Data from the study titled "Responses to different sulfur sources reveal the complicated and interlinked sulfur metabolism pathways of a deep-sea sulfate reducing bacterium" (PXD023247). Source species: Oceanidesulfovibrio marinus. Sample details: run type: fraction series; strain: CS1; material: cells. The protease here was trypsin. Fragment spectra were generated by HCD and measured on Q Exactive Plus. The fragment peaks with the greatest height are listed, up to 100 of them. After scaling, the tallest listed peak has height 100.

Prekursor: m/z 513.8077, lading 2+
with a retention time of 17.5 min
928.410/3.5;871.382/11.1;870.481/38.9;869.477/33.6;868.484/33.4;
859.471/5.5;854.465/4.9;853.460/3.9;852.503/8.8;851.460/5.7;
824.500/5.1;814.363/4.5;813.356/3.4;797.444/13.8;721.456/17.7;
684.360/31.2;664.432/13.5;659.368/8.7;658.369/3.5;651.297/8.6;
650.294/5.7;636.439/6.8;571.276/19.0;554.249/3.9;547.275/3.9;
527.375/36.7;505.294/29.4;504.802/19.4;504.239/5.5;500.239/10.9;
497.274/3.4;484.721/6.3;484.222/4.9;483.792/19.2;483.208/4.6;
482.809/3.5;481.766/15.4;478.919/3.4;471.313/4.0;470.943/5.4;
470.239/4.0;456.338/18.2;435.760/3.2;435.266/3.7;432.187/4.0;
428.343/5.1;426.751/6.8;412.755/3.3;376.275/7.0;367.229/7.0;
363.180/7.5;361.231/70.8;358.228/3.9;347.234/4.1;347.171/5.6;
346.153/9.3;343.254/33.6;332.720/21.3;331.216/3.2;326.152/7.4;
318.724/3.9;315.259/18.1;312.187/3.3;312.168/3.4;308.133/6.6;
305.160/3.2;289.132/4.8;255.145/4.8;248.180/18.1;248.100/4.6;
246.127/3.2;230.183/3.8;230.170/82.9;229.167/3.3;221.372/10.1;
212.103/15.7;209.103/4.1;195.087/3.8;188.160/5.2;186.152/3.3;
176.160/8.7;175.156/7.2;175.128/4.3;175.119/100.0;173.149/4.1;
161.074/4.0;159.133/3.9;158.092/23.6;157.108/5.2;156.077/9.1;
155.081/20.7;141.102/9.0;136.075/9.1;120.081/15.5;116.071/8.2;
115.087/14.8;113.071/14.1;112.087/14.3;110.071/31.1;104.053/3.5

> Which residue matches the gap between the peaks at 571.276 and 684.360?
The distance between the peaks is 113.084, which fits the residue mass of leucine or isoleucine (L/I), 113.084.

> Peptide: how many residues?
Residue count: 7.

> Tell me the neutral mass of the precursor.
1025.601 Da, calculated as (m/z − 1.00728) × 2.

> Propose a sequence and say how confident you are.
1. (+229.16)-LIAHGMR - 0.98

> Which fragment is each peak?
Imm-M at 104.053, Imm-H at 110.071, Imm-R-NH3 at 112.087, y1-H2O at 157.108, y1-NH3 at 158.092, y1 at 175.119, int(HG) at 195.087, int(AH) at 209.103, cleaved tag at 230.170, y2-NH3 at 289.132, a1 at 315.259, b4^2+ at 332.720, b1 at 343.254, y3-NH3 at 346.153, b5^2+ at 361.231, y3 at 363.180, b6^2+ at 426.751, a2 at 428.343, b2 at 456.338, y4-NH3 at 483.208, y4 at 500.239, precursor-H2O^2+ at 504.802, precursor-NH3^2+ at 505.294, b3 at 527.375, y5-NH3 at 554.249, y5 at 571.276, a4 at 636.439, b4 at 664.432, y6 at 684.360, b5 at 721.456, a6 at 824.500, b6 at 852.503

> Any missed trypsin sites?
None.

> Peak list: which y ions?
y1, y3, y4, y5 and y6.

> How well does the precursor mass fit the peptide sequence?
Error in ppm: +0.1 (calculated m/z 513.8076).

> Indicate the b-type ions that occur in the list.
b1, b2, b3, b4, b5 and b6.